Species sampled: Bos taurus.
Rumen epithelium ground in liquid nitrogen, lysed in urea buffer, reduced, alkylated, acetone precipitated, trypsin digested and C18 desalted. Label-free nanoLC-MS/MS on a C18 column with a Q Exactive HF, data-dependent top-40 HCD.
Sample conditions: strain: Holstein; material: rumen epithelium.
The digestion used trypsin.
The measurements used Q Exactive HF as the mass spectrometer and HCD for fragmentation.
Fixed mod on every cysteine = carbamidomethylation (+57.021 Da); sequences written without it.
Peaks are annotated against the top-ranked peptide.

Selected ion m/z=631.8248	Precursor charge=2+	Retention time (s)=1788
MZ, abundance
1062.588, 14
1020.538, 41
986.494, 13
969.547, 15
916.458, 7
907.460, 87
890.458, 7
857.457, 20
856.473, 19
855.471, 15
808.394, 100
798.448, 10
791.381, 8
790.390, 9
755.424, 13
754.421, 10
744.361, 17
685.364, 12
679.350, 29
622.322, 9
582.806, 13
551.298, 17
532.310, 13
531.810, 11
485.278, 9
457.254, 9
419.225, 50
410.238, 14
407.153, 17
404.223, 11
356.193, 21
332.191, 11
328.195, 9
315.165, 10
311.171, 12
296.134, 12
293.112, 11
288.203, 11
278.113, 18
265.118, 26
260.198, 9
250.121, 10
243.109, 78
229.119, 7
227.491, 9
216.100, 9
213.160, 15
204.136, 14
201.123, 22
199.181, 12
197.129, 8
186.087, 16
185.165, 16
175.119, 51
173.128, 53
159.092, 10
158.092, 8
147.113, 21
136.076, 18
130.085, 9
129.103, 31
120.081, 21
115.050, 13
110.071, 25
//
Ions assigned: 175.12 (y1); 404.22 (y3); 551.30 (y4); 679.35 (y5); 808.39 (y6); 907.46 (y7); 1020.54 (y8); 115.05 (b2); 243.11 (b3); 356.19 (b4); 158.09 (y1-NH3); 790.39 (y6-H2O); 328.20 (a4); 120.08 (imm(F))
Plausible peptides:
  GGQLVEQFTQR	near certain, 99%
Modifications: none | Calculated mass: 1261.6415 Da | Share of listed intensity explained: 40% | Cleavages seen: 8 of 10 | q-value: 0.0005 | Protein's organism: Bos taurus